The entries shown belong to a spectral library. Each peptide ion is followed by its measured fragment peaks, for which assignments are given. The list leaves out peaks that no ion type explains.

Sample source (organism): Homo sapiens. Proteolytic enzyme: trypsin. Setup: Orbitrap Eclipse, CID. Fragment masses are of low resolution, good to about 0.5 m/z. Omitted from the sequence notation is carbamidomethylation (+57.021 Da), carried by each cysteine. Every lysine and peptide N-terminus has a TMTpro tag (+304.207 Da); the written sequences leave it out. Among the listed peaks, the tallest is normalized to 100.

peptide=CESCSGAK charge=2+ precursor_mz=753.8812
451.29 32 y(1)+
465.25 15 b(1)+
579.39 25 y(3)+
594.30 33 b(2)+
666.42 24 y(4)+
681.32 11 b(3)+
745.02 100 precursor-H2O++
826.57 16 y(5)+
841.33 18 b(4)+
913.50 42 y(6)+
914.41 15 y(6)+ iso1
928.38 21 b(5)+
985.36 16 b(6)+
1042.51 26 y(7)+
1056.43 51 b(7)+
Reliability: near certain

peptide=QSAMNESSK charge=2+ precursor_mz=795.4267
433.23 41 b(1)+
451.27 40 y(1)+
538.30 25 y(2)+
563.29 17 a(3)+
591.30 25 b(3)+
625.39 57 y(3)+
722.28 100 b(4)+
736.50 30 y(4)-H2O+
754.51 49 y(4)+
786.57 85 precursor-H2O++
836.37 43 b(5)+
868.57 39 y(5)+
965.49 56 b(6)+
966.45 16 b(6)+ iso1
1070.62 29 y(7)+
1121.57 21 b(8)-H2O+
1157.59 81 y(8)+
Reliability: near certain

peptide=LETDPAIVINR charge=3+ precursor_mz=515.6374
289.22 8 y(2)+
307.84 10 y(5)++
391.88 100 y(7)++
402.29 44 y(3)+
403.27 6 y(3)+ iso1
418.35 4 b(1)+
430.83 46 b(5)++
449.34 7 y(8)++
466.38 54 b(6)++
499.88 8 y(9)++
501.34 82 y(4)+
502.33 13 y(4)+ iso1
522.90 29 b(7)++
547.40 15 b(2)+
548.37 2 b(2)+ iso1
572.41 78 b(8)++
614.42 30 y(5)+
615.44 7 y(5)+ iso1
629.01 20 b(9)++
648.41 4 b(3)+
685.55 7 y(6)+
686.63 3 y(6)+ iso1
745.43 4 b(4)-H2O+
763.46 56 b(4)+
764.47 13 b(4)+ iso1
782.49 11 y(7)+
783.50 4 y(7)+ iso1
931.53 36 b(6)+
932.50 11 b(6)+ iso1
1044.61 3 b(7)+
Reliability: near certain